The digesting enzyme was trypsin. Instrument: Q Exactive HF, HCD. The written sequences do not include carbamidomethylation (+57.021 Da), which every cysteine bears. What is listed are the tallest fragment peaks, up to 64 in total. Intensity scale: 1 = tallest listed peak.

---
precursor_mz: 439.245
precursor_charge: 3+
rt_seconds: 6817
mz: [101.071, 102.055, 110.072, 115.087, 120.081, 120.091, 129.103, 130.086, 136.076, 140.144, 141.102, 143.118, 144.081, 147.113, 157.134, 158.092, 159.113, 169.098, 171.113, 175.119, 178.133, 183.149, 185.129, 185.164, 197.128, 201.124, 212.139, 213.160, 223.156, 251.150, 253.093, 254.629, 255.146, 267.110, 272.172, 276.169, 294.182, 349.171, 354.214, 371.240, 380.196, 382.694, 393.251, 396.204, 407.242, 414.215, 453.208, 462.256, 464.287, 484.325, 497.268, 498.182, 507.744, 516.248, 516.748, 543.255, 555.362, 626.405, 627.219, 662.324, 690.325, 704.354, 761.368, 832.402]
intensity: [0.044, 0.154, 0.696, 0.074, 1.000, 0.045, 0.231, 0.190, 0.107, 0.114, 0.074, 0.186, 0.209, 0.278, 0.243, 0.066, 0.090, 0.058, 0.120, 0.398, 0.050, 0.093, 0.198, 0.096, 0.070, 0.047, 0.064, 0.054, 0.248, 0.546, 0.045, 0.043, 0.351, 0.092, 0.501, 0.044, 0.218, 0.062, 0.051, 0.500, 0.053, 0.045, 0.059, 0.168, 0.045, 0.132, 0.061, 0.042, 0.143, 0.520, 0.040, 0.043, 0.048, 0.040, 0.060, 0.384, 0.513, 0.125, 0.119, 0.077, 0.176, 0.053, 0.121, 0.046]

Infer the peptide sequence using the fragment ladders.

Precursor: m/z 439.245; charge: 3+; neutral mass: 1314.713 Da.

The y ladder begins at 19.018 (water plus a proton) and is read from the C-terminus:
y1 175.119: +156.101 = R
y2 272.172: +97.053 = P
y3 371.240: +99.068 = V
y4 484.325: +113.085 = L/I
y5 555.362: +71.037 = A
y6 626.405: +71.043 = A
Mass difference, last y ion to MH+: 689.32 = unidentified residues

b series from the N-terminal end, starting value H+ (1.007):
b2 251.150: +250.143 = a gap, perhaps H + L/I
b3 414.215: +163.065 = Y
b4 543.255: +129.040 = E
b5 690.325: +147.070 = F
b6 761.368: +71.043 = A
b7 832.402: +71.034 = A

Result: <gap 250.143>YEFAALVPR, incomplete where a mass is shown. Mass does not tell L from I, so L stands for either.

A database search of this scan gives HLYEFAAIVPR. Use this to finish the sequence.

HL weighs 250.143, for the gap of 250.143.
The peptide's calculated mass is 1314.708 Da.

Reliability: high, 99%
Identified fragments: 175.119 y1, 272.172 y2, 371.240 y3, 484.325 y4, 555.362 y5, 626.405 y6, 251.150 b2, 414.215 b3, 543.255 b4, 690.325 b5, 761.368 b6, 832.402 b7, 158.092 y1-NH3, 255.146 y2-NH3, 354.214 y3-NH3, 396.204 b3-H2O, 223.156 a2, 157.134 int(AI-CO), 185.129 int(AI), 185.164 int(IV-CO), 197.128 int(VP), 213.160 int(IV), 102.055 immonium E, 110.072 immonium H, 120.081 immonium F, 136.076 immonium Y